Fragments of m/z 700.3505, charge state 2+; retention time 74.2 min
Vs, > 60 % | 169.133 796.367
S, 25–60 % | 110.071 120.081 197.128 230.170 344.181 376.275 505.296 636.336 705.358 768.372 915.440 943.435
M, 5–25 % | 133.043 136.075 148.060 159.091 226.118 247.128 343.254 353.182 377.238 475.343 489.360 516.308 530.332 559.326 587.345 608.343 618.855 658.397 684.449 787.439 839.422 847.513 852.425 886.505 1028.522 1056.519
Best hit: (tmt)-FQMC(cam)FIPVE (almost certain)
Modified residues: a TMT 6/10/11-plex tag on the N-terminus and carbamidomethylation on C4 | Molecular formula: C62[13C]4H99N12[15N]O16S2 | Calculated mass: 1398.6879 Da | Error: -1.0 ppm | Share of listed intensity explained: 73% | Backbone bonds with an ion: 8 of 8 | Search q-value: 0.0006 | Order not fixed by the main ion series: none
Assignments: 120.08 [Imm-F] | 133.04 [Imm-C(cam)] | 148.06 [y1] | 169.13 [PV-CO internal] | 197.13 [PV internal] | 230.17 [whole tag] | 247.13 [y2] | 344.18 [y3] | 377.24 [b1] | 505.30 [b2] | 608.34 [a3] | 636.34 [b3] | 768.37 [a4] | 796.37 [b4] | 915.44 [a5] | 943.44 [b5] | 1028.52 [a6] | 1056.52 [b6]

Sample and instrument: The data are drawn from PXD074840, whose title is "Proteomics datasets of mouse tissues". The sample derives from Mus musculus. Sample conditions: strain: C57BL/6N; sex: male and female mixed in TMT set. Cleavage enzyme: trypsin. Acquisition details: instrument Orbitrap Exploris 240, fragmentation HCD.